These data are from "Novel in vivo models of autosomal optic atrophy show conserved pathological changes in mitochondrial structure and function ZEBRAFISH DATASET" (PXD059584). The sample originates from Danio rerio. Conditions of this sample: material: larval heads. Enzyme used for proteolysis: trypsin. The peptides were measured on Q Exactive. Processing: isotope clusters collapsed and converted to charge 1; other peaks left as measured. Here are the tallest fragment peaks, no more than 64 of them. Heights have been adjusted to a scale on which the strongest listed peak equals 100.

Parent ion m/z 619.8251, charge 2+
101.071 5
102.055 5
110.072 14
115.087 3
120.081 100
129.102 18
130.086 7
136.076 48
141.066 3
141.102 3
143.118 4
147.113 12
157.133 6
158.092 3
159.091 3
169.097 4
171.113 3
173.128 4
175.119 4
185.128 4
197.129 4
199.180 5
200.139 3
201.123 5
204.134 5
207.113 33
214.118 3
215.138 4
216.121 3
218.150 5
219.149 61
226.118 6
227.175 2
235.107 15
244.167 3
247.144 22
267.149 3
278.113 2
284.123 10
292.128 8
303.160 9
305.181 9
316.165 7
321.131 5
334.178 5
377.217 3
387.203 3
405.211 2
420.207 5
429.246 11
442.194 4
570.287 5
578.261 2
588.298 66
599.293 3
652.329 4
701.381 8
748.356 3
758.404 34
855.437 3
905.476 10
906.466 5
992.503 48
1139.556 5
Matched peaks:
147.113 → y1 +K
218.150 → y2 +A
305.181 → y3 +S
420.207 → y4 +D
588.298 → y6 +PA
701.381 → y7 +L
758.404 → y8 +G
905.476 → y9 +F
992.503 → y10 +S
570.287 → y11++ +F
247.144 → b2 +VF
334.178 → b3 +S
129.102 → y1-H2O
130.086 → y1-NH3
200.139 → y2-H2O
201.123 → y2-NH3
316.165 → b3-H2O
219.149 → a2
141.102 → internal-PA-CO
143.118 → internal-GL-CO
169.097 → internal-PA
171.113 → internal-GL
207.113 → internal-FS-CO
235.107 → internal-FS
284.123 → internal-PAD
292.128 → internal-SFG
405.211 → internal-SFGL
442.194 → internal-PADSA
120.081 → immonium F
Match: VFSFGLPADSAK 99%
Chemical formula: C58H87N13O17
Monoisotopic mass: 1237.6343 Da
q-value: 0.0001
From protein: E3 SUMO-protein ligase RanBP2 isoform X1 (ranbp2, A0AC58GFB4)
Residues: 1182-1193
Residues whose order the peaks leave open: P7-A8